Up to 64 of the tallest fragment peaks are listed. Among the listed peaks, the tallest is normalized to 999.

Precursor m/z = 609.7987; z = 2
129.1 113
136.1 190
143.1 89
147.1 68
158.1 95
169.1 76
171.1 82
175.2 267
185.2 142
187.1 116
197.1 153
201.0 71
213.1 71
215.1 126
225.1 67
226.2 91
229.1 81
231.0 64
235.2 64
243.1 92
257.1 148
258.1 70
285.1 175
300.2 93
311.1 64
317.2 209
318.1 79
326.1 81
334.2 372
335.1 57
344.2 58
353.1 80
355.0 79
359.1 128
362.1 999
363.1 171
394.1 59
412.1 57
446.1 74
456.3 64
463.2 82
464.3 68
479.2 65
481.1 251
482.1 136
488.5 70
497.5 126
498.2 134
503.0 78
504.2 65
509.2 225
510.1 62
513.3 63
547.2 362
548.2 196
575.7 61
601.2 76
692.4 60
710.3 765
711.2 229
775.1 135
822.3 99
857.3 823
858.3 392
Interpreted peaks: b3 at 362.1; y7 at 857.3; y6 at 710.3; y7 iso1 at 858.3; a3 at 334.2; y5 at 547.2; y1 at 175.2; a4 at 481.1; y6 iso1 at 711.2; b4 at 509.2; y3 at 317.2; imm(Y) at 136.1; b3 iso1 at 363.1; a2 at 197.1; y1-NH3 at 158.1; y3-NH3 at 300.2; y2-NH3 at 229.1; y4 at 446.1; b2 at 225.1; b4 iso1 at 510.1; y6-H2O at 692.4; b3-H2O at 344.2
Best match: [Gln->pyro-Glu]-QLHFYTEAAR
Match confidence: high, 99%
Elemental formula: C56H79N15O16 | Share of listed intensity explained: 61% | Protein's organism: Rattus norvegicus | Precursor neutral mass: 1217.583 Da | Stretches of unproven order: Q1-L2

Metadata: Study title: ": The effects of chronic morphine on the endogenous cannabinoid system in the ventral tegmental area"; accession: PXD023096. The origin of the sample is Rattus norvegicus. Sample conditions: strain: Sprague Dawley; material: ventral tegmental area tissue; extract: RIPA lysate, SDS-PAGE in-gel trypsin digest. These spectra were measured on Orbitrap Fusion Lumos. Fragment tolerance: 0.5 m/z.